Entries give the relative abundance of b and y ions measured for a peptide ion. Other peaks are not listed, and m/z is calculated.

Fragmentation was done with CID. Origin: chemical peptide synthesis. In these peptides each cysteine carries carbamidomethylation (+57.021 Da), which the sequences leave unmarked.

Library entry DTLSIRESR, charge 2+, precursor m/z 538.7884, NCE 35
  m/z=175.119, I=0.02 [y(1)]
  m/z=217.082, I=0.01 [b(2)]
  m/z=262.151, I=0.33 [y(2)]
  m/z=374.209, I=0.02 [y(6)(2+)]
  m/z=391.194, I=0.02 [y(3)]
  m/z=430.751, I=0.03 [y(7)(2+)]
  m/z=481.275, I=1.00 [y(8)(2+)]
  m/z=530.282, I=0.18 [b(5)]
  m/z=686.383, I=0.02 [b(6)]
  m/z=815.426, I=0.39 [b(7)]
  m/z=902.458, I=0.03 [b(8)]

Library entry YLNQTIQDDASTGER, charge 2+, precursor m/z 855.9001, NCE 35
  m/z=277.155, I=0.03 [b(2)]
  m/z=361.183, I=0.10 [y(3)]
  m/z=391.198, I=0.05 [b(3)]
  m/z=462.231, I=0.15 [y(4)]
  m/z=489.710, I=0.01 [y(9)(2+)]
  m/z=519.256, I=0.11 [b(4)]
  m/z=546.252, I=0.01 [y(10)(2+)]
  m/z=549.263, I=0.30 [y(5)]
  m/z=596.776, I=0.02 [y(11)(2+)]
  m/z=620.300, I=0.52 [y(6)]
  m/z=660.805, I=0.03 [y(12)(2+)]
  m/z=717.826, I=0.62 [y(13)(2+)]
  m/z=733.388, I=0.19 [b(6)]
  m/z=735.327, I=0.37 [y(7)]
  m/z=774.368, I=0.04 [y(14)(2+)]
  m/z=850.354, I=0.10 [y(8)]
  m/z=861.446, I=0.01 [b(7)]
  m/z=976.473, I=0.07 [b(8)]
  m/z=978.412, I=1.00 [y(9)]
  m/z=1091.496, I=0.65 [y(10)]
  m/z=1162.537, I=0.11 [b(10)]
  m/z=1192.544, I=0.48 [y(11)]
  m/z=1249.570, I=0.04 [b(11)]
  m/z=1320.603, I=0.09 [y(12)]
  m/z=1350.617, I=0.05 [b(12)]
  m/z=1434.646, I=0.07 [y(13)]
  m/z=1536.681, I=0.02 [b(14)]

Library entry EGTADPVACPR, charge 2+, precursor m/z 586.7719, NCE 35
  m/z=175.119, I=0.01 [y(1)]
  m/z=272.172, I=0.11 [y(2)]
  m/z=288.119, I=0.07 [b(3)]
  m/z=350.184, I=0.07 [y(6)(2+)]
  m/z=359.156, I=0.02 [b(4)]
  m/z=407.697, I=0.02 [y(7)(2+)]
  m/z=432.202, I=0.22 [y(3)]
  m/z=474.183, I=0.24 [b(5)]
  m/z=493.740, I=0.05 [y(9)(2+)]
  m/z=503.239, I=0.21 [y(4)]
  m/z=602.308, I=0.02 [y(5)]
  m/z=670.304, I=0.04 [b(7)]
  m/z=699.361, I=1.00 [y(6)]
  m/z=741.341, I=0.06 [b(8)]
  m/z=814.388, I=0.18 [y(7)]
  m/z=885.425, I=0.08 [y(8)]
  m/z=901.372, I=0.04 [b(9)]

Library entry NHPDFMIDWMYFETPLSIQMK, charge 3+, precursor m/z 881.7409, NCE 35
  m/z=278.153, I=0.03 [y(2)]
  m/z=406.212, I=0.17 [y(3)]
  m/z=408.736, I=0.04 [y(7)(2+)]
  m/z=428.195, I=0.01 [b(7)(2+)]
  m/z=459.260, I=0.03 [y(8)(2+)]
  m/z=464.189, I=0.01 [b(4)]
  m/z=485.708, I=0.01 [b(8)(2+)]
  m/z=519.296, I=0.09 [y(4)]
  m/z=523.781, I=0.02 [y(9)(2+)]
  m/z=578.748, I=0.14 [b(9)(2+)]
  m/z=597.315, I=0.05 [y(10)(2+)]
  m/z=606.328, I=0.22 [y(5)]
  m/z=611.257, I=0.06 [b(5)]
  m/z=644.268, I=0.15 [b(10)(2+)]
  m/z=678.847, I=0.06 [y(11)(2+)]
  m/z=719.412, I=0.07 [y(6)]
  m/z=725.800, I=0.20 [b(11)(2+)]
  m/z=742.298, I=0.07 [b(6)]
  m/z=744.367, I=0.05 [y(12)(2+)]
  m/z=799.334, I=0.40 [b(12)(2+)]
  m/z=816.465, I=1.00 [y(7)]
  m/z=837.407, I=0.09 [y(13)(2+)]
  m/z=855.382, I=0.22 [b(7)]
  m/z=863.855, I=0.68 [b(13)(2+)]
  m/z=914.379, I=0.88 [b(14)(2+)]
  m/z=917.512, I=0.51 [y(8)]
  m/z=951.462, I=0.02 [y(15)(2+)]
  m/z=962.905, I=0.05 [b(15)(2+)]
  m/z=970.409, I=0.12 [b(8)]
  m/z=1016.983, I=0.02 [y(16)(2+)]
  m/z=1019.447, I=0.31 [b(16)(2+)]
  m/z=1046.555, I=0.29 [y(9)]
  m/z=1062.963, I=0.12 [b(17)(2+)]
  m/z=1090.517, I=0.02 [y(17)(2+)]
  m/z=1119.505, I=0.35 [b(18)(2+)]
  m/z=1148.030, I=0.03 [y(18)(2+)]
  m/z=1156.488, I=0.12 [b(9)]
  m/z=1183.535, I=0.26 [b(19)(2+)]
  m/z=1193.623, I=0.22 [y(10)]
  m/z=1196.557, I=0.03 [y(19)(2+)]
  m/z=1249.055, I=0.11 [b(20)(2+)]
  m/z=1287.529, I=0.22 [b(10)]
  m/z=1356.687, I=0.10 [y(11)]
  m/z=1450.592, I=0.16 [b(11)]
  m/z=1597.660, I=0.02 [b(12)]
  m/z=1827.750, I=0.02 [b(14)]

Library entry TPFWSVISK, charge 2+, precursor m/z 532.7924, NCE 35
  m/z=199.108, I=0.10 [b(2)]
  m/z=234.145, I=0.14 [y(2)]
  m/z=346.176, I=0.12 [b(3)]
  m/z=347.229, I=0.14 [y(3)]
  m/z=433.742, I=0.50 [y(7)(2+)]
  m/z=446.297, I=0.05 [y(4)]
  m/z=482.269, I=1.00 [y(8)(2+)]
  m/z=619.287, I=0.01 [b(5)]
  m/z=718.356, I=0.04 [b(6)]
  m/z=719.409, I=0.49 [y(6)]
  m/z=831.440, I=0.06 [b(7)]
  m/z=866.477, I=0.53 [y(7)]
  m/z=918.472, I=0.04 [b(8)]
  m/z=963.530, I=0.04 [y(8)]

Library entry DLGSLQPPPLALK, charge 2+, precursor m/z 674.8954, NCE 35
  m/z=260.197, I=0.01 [y(2)]
  m/z=331.234, I=0.02 [y(3)]
  m/z=373.172, I=0.04 [b(4)]
  m/z=486.256, I=0.11 [b(5)]
  m/z=560.840, I=0.03 [y(11)(2+)]
  m/z=614.314, I=0.54 [b(6)]
  m/z=638.424, I=0.03 [y(6)]
  m/z=711.367, I=0.01 [b(7)]
  m/z=735.476, I=1.00 [y(7)]
  m/z=863.535, I=0.13 [y(8)]
  m/z=976.619, I=0.04 [y(9)]
  m/z=1018.557, I=0.02 [b(10)]
  m/z=1089.594, I=0.02 [b(11)]
  m/z=1202.678, I=0.02 [b(12)]

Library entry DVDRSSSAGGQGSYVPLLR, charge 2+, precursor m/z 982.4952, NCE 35
  m/z=486.231, I=0.02 [b(4)]
  m/z=498.340, I=0.13 [y(4)]
  m/z=597.408, I=0.04 [y(5)]
  m/z=747.327, I=0.01 [b(7)]
  m/z=760.472, I=0.03 [y(6)]
  m/z=818.364, I=0.97 [b(8)]
  m/z=847.504, I=0.03 [y(7)]
  m/z=875.385, I=0.06 [b(9)]
  m/z=904.525, I=0.07 [y(8)]
  m/z=924.982, I=1.00 [y(18)(2+)]
  m/z=932.407, I=0.02 [b(10)]
  m/z=1032.584, I=0.03 [y(9)]
  m/z=1060.465, I=0.02 [b(11)]
  m/z=1089.605, I=0.04 [y(10)]
  m/z=1117.487, I=0.02 [b(12)]
  m/z=1146.627, I=0.10 [y(11)]
  m/z=1204.519, I=0.02 [b(13)]
  m/z=1217.664, I=0.06 [y(12)]
  m/z=1304.696, I=0.05 [y(13)]
  m/z=1367.582, I=0.04 [b(14)]
  m/z=1391.728, I=0.05 [y(14)]
  m/z=1466.651, I=0.14 [b(15)]
  m/z=1478.760, I=0.08 [y(15)]
  m/z=1676.787, I=0.02 [b(17)]
  m/z=1789.871, I=0.07 [b(18)]

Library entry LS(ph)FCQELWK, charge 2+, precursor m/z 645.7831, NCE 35
  m/z=281.090, I=0.24 [b(2)]
  m/z=288.163, I=0.45 [y(4)(2+)]
  m/z=333.192, I=0.78 [y(2)]
  m/z=428.158, I=0.07 [b(3)]
  m/z=432.208, I=0.09 [y(6)(2+)]
  m/z=446.276, I=0.55 [y(3)]
  m/z=505.742, I=0.23 [y(7)(2+)]
  m/z=575.319, I=0.51 [y(4)]
  m/z=588.189, I=1.00 [b(4)]
  m/z=589.241, I=0.76 [y(8)(2+)]
  m/z=703.377, I=0.41 [y(5)]
  m/z=716.247, I=0.08 [b(5)]
  m/z=845.290, I=0.12 [b(6)]
  m/z=863.408, I=0.56 [y(6)]
  m/z=958.374, I=0.12 [b(7)]
  m/z=1010.476, I=0.64 [y(7)]
  m/z=1144.453, I=0.18 [b(8)]
  m/z=1177.475, I=0.04 [y(8)]

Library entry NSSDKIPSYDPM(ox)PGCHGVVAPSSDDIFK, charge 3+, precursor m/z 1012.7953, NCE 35
  m/z=404.141, I=0.02 [b(4)]
  m/z=407.265, I=0.02 [y(3)]
  m/z=522.292, I=0.03 [y(4)]
  m/z=532.236, I=0.06 [b(5)]
  m/z=617.819, I=0.02 [y(12)(2+)]
  m/z=645.320, I=0.24 [b(6)]
  m/z=686.349, I=0.01 [y(13)(2+)]
  m/z=724.351, I=0.01 [y(6)]
  m/z=742.373, I=0.01 [b(7)]
  m/z=794.875, I=0.02 [y(15)(2+)]
  m/z=811.383, I=0.02 [y(7)]
  m/z=843.401, I=0.15 [y(16)(2+)]
  m/z=901.877, I=0.04 [b(16)(2+)]
  m/z=908.436, I=0.12 [y(8)]
  m/z=916.919, I=0.01 [y(17)(2+)]
  m/z=930.388, I=0.03 [b(17)(2+)]
  m/z=965.445, I=1.00 [y(18)(2+)]
  m/z=979.473, I=0.12 [y(9)]
  m/z=992.468, I=0.19 [b(9)]
  m/z=1022.959, I=0.02 [y(19)(2+)]
  m/z=1029.456, I=0.03 [b(19)(2+)]
  m/z=1064.975, I=0.07 [b(20)(2+)]
  m/z=1078.542, I=0.08 [y(10)]
  m/z=1107.495, I=0.34 [b(10)]
  m/z=1148.006, I=0.01 [y(21)(2+)]
  m/z=1157.017, I=0.01 [b(22)(2+)]
  m/z=1177.610, I=0.02 [y(11)]
  m/z=1196.533, I=0.69 [y(22)(2+)]
  m/z=1204.548, I=0.03 [b(11)]
  m/z=1234.631, I=0.04 [y(12)]
  m/z=1253.075, I=0.03 [y(23)(2+)]
  m/z=1315.560, I=0.02 [b(25)(2+)]
  m/z=1317.122, I=0.02 [y(24)(2+)]
  m/z=1351.583, I=0.03 [b(12)]
  m/z=1371.690, I=0.03 [y(13)]
  m/z=1374.636, I=0.02 [y(25)(2+)]
  m/z=1685.795, I=0.02 [y(16)]

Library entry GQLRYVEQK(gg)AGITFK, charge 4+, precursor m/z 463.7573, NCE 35
  m/z=186.087, I=0.06 [b(2)]
  m/z=254.660, I=0.01 [y(4)(2+)]
  m/z=294.181, I=0.01 [y(2)]
  m/z=299.171, I=0.01 [b(3)]
  m/z=336.194, I=0.03 [y(8)(3+)]
  m/z=359.206, I=0.07 [b(6)(2+)]
  m/z=395.229, I=0.08 [y(3)]
  m/z=406.219, I=0.05 [b(9)(3+)]
  m/z=412.231, I=0.01 [y(10)(3+)]
  m/z=429.898, I=0.12 [b(10)(3+)]
  m/z=439.758, I=0.03 [y(7)(2+)]
  m/z=448.905, I=0.01 [b(11)(3+)]
  m/z=455.272, I=0.33 [b(4)]
  m/z=486.600, I=0.04 [b(12)(3+)]
  m/z=487.756, I=0.02 [b(8)(2+)]
  m/z=503.788, I=0.02 [y(8)(2+)]
  m/z=508.313, I=0.02 [y(4)]
  m/z=518.619, I=0.12 [y(12)(3+)]
  m/z=520.283, I=0.01 [b(13)(3+)]
  m/z=556.314, I=1.00 [y(13)(3+)]
  m/z=565.334, I=0.14 [y(5)]
  m/z=568.309, I=0.11 [y(9)(2+)]
  m/z=569.306, I=0.02 [b(14)(3+)]
  m/z=599.000, I=0.01 [y(14)(3+)]
  m/z=608.825, I=0.02 [b(9)(2+)]
  m/z=618.336, I=0.05 [b(5)]
  m/z=636.372, I=0.05 [y(6)]
  m/z=644.344, I=0.02 [b(10)(2+)]
  m/z=672.855, I=0.02 [b(11)(2+)]
  m/z=699.375, I=0.03 [y(11)(2+)]
  m/z=717.404, I=0.01 [b(6)]

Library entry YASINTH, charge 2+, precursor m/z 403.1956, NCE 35
  m/z=235.108, I=0.49 [b(2)]
  m/z=242.629, I=0.02 [y(4)(2+)]
  m/z=286.145, I=0.02 [y(5)(2+)]
  m/z=322.140, I=0.05 [b(3)]
  m/z=371.167, I=0.08 [y(3)]
  m/z=484.251, I=0.08 [y(4)]
  m/z=571.283, I=1.00 [y(5)]
  m/z=642.321, I=0.07 [y(6)]

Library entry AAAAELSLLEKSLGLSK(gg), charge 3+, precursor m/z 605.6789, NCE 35
  m/z=214.119, I=0.02 [b(3)]
  m/z=261.156, I=0.02 [y(1)]
  m/z=285.156, I=0.02 [b(4)]
  m/z=348.188, I=0.05 [y(2)]
  m/z=414.198, I=0.02 [b(5)]
  m/z=423.756, I=0.01 [y(7)(2+)]
  m/z=461.272, I=0.02 [y(3)]
  m/z=488.277, I=0.01 [y(8)(2+)]
  m/z=518.293, I=0.07 [y(4)]
  m/z=527.282, I=0.03 [b(6)]
  m/z=544.819, I=0.02 [y(9)(2+)]
  m/z=549.314, I=0.04 [b(11)(2+)]
  m/z=592.830, I=0.02 [b(12)(2+)]
  m/z=631.377, I=0.02 [y(5)]
  m/z=644.877, I=0.07 [y(11)(2+)]
  m/z=677.882, I=0.03 [b(14)(2+)]
  m/z=701.419, I=0.22 [y(12)(2+)]
  m/z=718.409, I=0.02 [y(6)]
  m/z=734.424, I=0.01 [b(15)(2+)]
  m/z=765.940, I=0.14 [y(13)(2+)]
  m/z=777.940, I=0.03 [b(16)(2+)]
  m/z=801.459, I=0.27 [y(14)(2+)]
  m/z=836.978, I=1.00 [y(15)(2+)]
  m/z=872.496, I=0.02 [y(16)(2+)]

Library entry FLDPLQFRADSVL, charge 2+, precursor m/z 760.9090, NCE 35
  m/z=261.160, I=0.05 [b(2)]
  m/z=318.202, I=0.01 [y(3)]
  m/z=376.187, I=0.22 [b(3)]
  m/z=473.239, I=0.01 [b(4)]
  m/z=504.266, I=0.02 [y(5)]
  m/z=524.793, I=0.01 [y(9)(2+)]
  m/z=544.798, I=0.01 [b(9)(2+)]
  m/z=573.319, I=0.46 [y(10)(2+)]
  m/z=586.324, I=0.06 [b(5)]
  m/z=602.311, I=0.05 [b(10)(2+)]
  m/z=630.833, I=0.25 [y(11)(2+)]
  m/z=645.828, I=0.18 [b(11)(2+)]
  m/z=660.367, I=0.13 [y(6)]
  m/z=687.375, I=0.13 [y(12)(2+)]
  m/z=695.362, I=1.00 [b(12)(2+)]
  m/z=714.382, I=0.15 [b(6)]
  m/z=807.436, I=0.19 [y(7)]
  m/z=861.451, I=0.07 [b(7)]
  m/z=935.495, I=0.11 [y(8)]
  m/z=1017.552, I=0.06 [b(8)]
  m/z=1048.579, I=0.03 [y(9)]
  m/z=1088.589, I=0.04 [b(9)]
  m/z=1145.631, I=0.46 [y(10)]
  m/z=1203.616, I=0.07 [b(10)]
  m/z=1260.658, I=0.23 [y(11)]
  m/z=1290.648, I=0.06 [b(11)]